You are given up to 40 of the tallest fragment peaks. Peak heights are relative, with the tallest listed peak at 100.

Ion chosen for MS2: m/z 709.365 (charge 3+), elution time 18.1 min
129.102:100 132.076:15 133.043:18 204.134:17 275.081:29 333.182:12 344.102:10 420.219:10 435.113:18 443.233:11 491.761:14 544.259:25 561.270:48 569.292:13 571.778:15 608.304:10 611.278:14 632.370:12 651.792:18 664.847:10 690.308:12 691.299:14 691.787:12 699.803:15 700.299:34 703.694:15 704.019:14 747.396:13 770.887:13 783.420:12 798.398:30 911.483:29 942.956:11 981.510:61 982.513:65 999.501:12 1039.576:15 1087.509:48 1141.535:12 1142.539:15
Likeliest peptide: KLETNPDIKPSNVEPME[Carbamidomethyl]K (30%); or KLETNPDIKPSNVEPMEK[Carbamidomethyl] (30%); or KLETNPDIKPSNVEPM[Carbamidomethyl]EK (10%); or anything else (30%)
The fragments leave the site open.
Measured neutral mass: 2125.073 Da
Fragment assignments for the first candidate:
129.102 100 y1-H2O
132.076 15 ?
133.043 18 ?
204.134 17 ?
275.081 29 ?
333.182 12 y2
344.102 10 ?
420.219 10 ?
435.113 18 ?
443.233 11 ?
491.761 14 ?
544.259 25 y9^2+
561.270 48 y4
569.292 13 b5-NH3
571.778 15 ?
608.304 10 y10^2+
611.278 14 ?
632.370 12 ?
651.792 18 ?
664.847 10 y11^2+
690.308 12 y5
691.299 14 ?
691.787 12 ?
699.803 15 ?
700.299 34 ?
703.694 15 parent-NH3^3+
704.019 14 ?
747.396 13 ?
770.887 13 y13^2+
783.420 12 b14^2+
798.398 30 b7
911.483 29 b8
942.956 11 y16^2+
981.510 61 ?
982.513 65 ?
999.501 12 y17^2+
1039.576 15 b9
1087.509 48 y9
1141.535 12 ?
1142.539 15 ?

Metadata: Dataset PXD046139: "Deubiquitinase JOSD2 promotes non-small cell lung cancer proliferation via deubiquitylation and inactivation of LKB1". The analysed material came from Homo sapiens. Recorded for this sample: material: cell lysate affinity pull-down. Digestion: trypsin. Instrument and fragmentation method: Q Exactive Plus, HCD.